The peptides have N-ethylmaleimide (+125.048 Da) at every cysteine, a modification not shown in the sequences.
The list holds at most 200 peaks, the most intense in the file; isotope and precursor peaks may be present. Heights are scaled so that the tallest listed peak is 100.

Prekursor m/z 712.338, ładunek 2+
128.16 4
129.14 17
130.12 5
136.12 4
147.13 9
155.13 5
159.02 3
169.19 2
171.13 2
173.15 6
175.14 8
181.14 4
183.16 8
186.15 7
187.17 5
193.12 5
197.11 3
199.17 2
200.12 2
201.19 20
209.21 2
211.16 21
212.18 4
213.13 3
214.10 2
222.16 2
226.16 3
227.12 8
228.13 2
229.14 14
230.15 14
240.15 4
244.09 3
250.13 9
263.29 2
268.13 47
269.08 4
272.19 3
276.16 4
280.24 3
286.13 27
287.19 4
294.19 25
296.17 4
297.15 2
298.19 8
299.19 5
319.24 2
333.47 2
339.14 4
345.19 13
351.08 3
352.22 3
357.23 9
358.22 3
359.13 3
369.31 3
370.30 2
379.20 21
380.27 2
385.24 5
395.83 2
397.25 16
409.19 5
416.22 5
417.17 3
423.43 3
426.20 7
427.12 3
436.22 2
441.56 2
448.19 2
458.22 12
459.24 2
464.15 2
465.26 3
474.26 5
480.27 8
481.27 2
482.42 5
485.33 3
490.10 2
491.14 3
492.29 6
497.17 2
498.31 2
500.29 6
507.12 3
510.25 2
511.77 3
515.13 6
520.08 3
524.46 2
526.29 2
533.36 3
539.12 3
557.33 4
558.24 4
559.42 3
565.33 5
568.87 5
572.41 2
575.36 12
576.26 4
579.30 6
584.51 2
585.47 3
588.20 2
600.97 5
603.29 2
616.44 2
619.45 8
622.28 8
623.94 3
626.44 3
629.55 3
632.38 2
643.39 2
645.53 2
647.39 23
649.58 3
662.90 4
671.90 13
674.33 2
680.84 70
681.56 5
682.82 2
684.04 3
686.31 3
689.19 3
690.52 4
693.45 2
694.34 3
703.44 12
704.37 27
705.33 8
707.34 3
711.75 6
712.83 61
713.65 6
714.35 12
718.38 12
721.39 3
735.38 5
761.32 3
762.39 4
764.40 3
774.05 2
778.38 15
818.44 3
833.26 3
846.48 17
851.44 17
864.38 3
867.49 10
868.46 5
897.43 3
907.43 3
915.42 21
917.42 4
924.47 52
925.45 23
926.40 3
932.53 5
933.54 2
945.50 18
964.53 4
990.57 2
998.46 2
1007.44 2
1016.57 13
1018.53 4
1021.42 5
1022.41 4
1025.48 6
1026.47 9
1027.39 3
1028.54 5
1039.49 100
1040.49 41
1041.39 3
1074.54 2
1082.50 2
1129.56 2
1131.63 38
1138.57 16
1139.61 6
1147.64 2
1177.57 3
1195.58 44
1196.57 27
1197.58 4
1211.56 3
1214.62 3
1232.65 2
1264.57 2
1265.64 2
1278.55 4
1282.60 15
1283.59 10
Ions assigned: 175.14 is y1 +R | 345.19 is y3 +GI | 474.26 is y4 +E | 575.36 is y5 +T | 704.37 is y6 +E | 867.49 is y7 +Y | 924.47 is y8 +G | 1039.49 is y9 +D | 1138.57 is y10 +V | 1195.58 is y11 +G | 1282.60 is y12 +S | 229.14 is b2 +(+42.01)-VS | 286.13 is b3 +G | 385.24 is b4 +V | 500.29 is b5 +D | 907.43 is y8-NH3 | 1177.57 is y11-H2O | 1264.57 is y12-H2O | 211.16 is b2-H2O | 268.13 is b3-H2O | 201.19 is a2 | 357.23 is a4 | 703.44 is precursor-H2O²⁺ | 136.12 is immonium Y | 576.26 is y5 M+1 | 705.33 is y6 M+1 | 868.46 is y7 M+1 | 925.45 is y8 M+1 | 1040.49 is y9 M+1 | 1139.61 is y10 M+1 | 1196.57 is y11 M+1 | 1283.59 is y12 M+1
Call: (+42.01)-VSGVDGYETEGIR
Est. probability: 65%
Alternatives: another sequence or form (35%)

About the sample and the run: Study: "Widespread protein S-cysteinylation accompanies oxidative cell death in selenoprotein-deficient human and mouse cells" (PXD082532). Organisms in this study: Homo sapiens and Mus musculus. In situ TCA precipitation, lysis with NEM thiol blocking, acetone re-precipitation, in-gel trypsin digestion; C18 nanoLC 130-min gradient, Orbitrap Fusion Lumos with FAIMS (-40/-55/-70 V), DDA with HCD and ion-trap MS2. Conditions of this sample: extract: in-gel tryptic digest. Cleaved with trypsin. The instrument in this experiment was Orbitrap Fusion Lumos; ions were fragmented by HCD. Expect fragment mass errors of up to 0.5 m/z.